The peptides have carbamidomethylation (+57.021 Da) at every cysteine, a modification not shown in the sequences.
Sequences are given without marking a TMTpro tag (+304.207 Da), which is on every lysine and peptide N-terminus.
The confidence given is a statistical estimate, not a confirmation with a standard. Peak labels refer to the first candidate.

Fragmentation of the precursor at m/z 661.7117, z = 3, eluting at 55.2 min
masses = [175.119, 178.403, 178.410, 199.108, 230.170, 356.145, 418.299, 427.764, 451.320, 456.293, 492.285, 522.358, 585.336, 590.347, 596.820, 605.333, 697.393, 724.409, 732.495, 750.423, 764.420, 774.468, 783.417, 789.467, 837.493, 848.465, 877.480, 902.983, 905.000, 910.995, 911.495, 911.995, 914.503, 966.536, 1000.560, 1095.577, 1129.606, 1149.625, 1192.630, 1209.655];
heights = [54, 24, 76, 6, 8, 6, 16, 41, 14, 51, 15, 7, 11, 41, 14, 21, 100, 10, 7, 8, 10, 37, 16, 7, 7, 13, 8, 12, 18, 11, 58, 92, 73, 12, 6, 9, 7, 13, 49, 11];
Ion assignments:
ion	m/z
y1 +R	175.12
y4 +PAL	456.29
y5 +E	585.34
y7++ +IR	427.76
y8++ +E	492.29
y10 +PE	1209.66
y10++	605.33
y12++ +AL	697.39
y14++ +GD	783.42
b1 +L	418.30
b3 +GD	590.35
b5 +AL	774.47
b7 +PE	1000.56
b8 +E	1129.61
b11++ +IRE	764.42
b13++ +PA	848.47
b14++ +L	905.00
y6-NH3	724.41
y7-NH3	837.49
y8-NH3	966.54
y9-NH3	1095.58
y10-NH3	1192.63
y10-NH3++	596.82
internal-PEE	356.15
Peptide: LGDALPEEIREPALR - 99%
Elemental formula: C81[13C]7H148N22[15N]2O27
Theoretical neutral mass: 1982.1121 Da
Error: +0.6 ppm
Matched intensity: 58%
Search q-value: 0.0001
Protein's organism: Homo sapiens
Measured neutral mass: 1982.113 Da

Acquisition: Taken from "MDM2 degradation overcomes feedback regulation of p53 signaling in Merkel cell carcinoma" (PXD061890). This one is from Homo sapiens. The digesting enzyme was trypsin. MS instrument: Orbitrap Fusion Lumos | fragmentation: HCD.